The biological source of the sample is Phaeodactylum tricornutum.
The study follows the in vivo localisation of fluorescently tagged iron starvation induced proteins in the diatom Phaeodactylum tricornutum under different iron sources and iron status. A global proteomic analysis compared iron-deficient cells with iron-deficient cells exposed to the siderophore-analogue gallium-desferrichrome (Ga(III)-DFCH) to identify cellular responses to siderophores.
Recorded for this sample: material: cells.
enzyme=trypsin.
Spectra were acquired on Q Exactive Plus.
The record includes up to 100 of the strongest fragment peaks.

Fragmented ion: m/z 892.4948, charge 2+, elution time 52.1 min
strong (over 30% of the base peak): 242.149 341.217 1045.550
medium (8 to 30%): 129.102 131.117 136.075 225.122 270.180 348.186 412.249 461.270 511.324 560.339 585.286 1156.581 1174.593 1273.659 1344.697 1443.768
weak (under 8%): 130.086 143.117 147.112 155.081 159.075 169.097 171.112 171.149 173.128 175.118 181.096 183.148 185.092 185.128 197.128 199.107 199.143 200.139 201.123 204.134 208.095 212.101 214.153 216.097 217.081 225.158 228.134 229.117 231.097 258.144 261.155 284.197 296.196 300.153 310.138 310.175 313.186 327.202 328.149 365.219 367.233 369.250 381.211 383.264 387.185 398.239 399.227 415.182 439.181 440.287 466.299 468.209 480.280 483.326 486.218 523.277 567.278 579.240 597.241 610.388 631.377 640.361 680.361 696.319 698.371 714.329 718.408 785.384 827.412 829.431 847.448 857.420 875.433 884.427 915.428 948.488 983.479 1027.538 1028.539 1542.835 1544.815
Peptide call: LQVVAVEPTESAVLSGGK
Reliability: 99%
Runners-up: none close
PTMs: none; Monoisotopic mass: 1782.9727 Da; Error: +1.3 ppm; Bonds covered: 16 of 17; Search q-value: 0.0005
Assignments: y1 = 147.112, y2 = 204.134, y3 = 261.155, y4 = 348.186, y5 = 461.270, y6 = 560.339, y7 = 631.377, y8 = 718.408, y9 = 847.448, y10 = 948.488, y11 = 1045.550, y11 2+ = 523.277, y12 = 1174.593, y13 = 1273.659, y14 = 1344.697, y15 = 1443.768, y16 = 1542.835, b2 = 242.149, b3 = 341.217, b4 = 440.287, b5 = 511.324, b6 = 610.388, y1-H2O = 129.102, y1-NH3 = 130.086, y9-H2O = 829.431, y11-H2O = 1027.538, y12-H2O = 1156.581, b2-NH3 = 225.122, a2 = 214.153, a5 = 483.326, VA-CO internal = 143.117, SA internal = 159.075, VA internal = 171.112, VV-CO internal = 171.149, LS-CO internal = 173.128, PT-H2O internal = 181.096, PT internal = 199.107, VV internal = 199.143, QV-CO internal = 200.139, LS internal = 201.123, ES internal = 217.081, QV internal = 228.134, VE internal = 229.117, TE internal = 231.097, SAV internal = 258.144, VVA internal = 270.180, AVL internal = 284.197, AVE internal = 300.153, EPT-H2O internal = 310.138, QVV internal = 327.202, EPT internal = 328.149, VVAV internal = 369.250, ESAV internal = 387.185, QVVA internal = 398.239, PTES internal = 415.182, PTESA internal = 486.218, PTESAV internal = 585.286, y11-H2O 13C = 1028.539